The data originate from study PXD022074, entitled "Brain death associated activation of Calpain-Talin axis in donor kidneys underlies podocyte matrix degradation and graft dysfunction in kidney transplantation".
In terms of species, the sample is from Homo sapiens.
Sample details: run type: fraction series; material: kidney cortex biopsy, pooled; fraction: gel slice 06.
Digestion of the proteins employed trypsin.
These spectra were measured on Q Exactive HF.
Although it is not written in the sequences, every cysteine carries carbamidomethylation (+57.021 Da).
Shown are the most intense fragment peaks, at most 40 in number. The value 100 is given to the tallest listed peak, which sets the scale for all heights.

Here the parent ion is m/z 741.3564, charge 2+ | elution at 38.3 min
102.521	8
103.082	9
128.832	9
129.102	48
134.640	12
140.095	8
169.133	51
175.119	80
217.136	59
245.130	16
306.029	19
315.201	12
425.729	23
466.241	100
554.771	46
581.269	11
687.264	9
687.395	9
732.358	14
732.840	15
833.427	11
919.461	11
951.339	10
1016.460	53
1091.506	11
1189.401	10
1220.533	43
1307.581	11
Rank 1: LMEEELRDYQR
Chance of being right: 0.99
Alternatives: n/a
Modifications: none | Molecular formula: C62H100N18O22S | Mass error: +0.1 ppm | Share of listed intensity explained: 69% | Bonds covered: 6 of 10 | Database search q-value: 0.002 | Protein: Cingulin-like protein 1 (CGNL1, Q0VF96) | Residues: 1016-1026 | Stretches of unproven order: L1-M2, L6-R7, Y9-Q10
Fragment assignments:
102.521	8 ?
103.082	9 ?
128.832	9 ?
129.102	48 ?
134.640	12 ?
140.095	8 ?
169.133	51 ?
175.119	80 y1
217.136	59 a2
245.130	16 b2
306.029	19 ?
315.201	12 ?
425.729	23 y6²⁺
466.241	100 y3
554.771	46 y8²⁺
581.269	11 y4
687.264	9 ?
687.395	9 ?
732.358	14 p-H2O²⁺
732.840	15 p-NH3²⁺
833.427	11 y6-NH3
919.461	11 ?
951.339	10 ?
1016.460	53 b8
1091.506	11 y8-NH3
1189.401	10 ?
1220.533	43 y9-NH3
1307.581	11 b10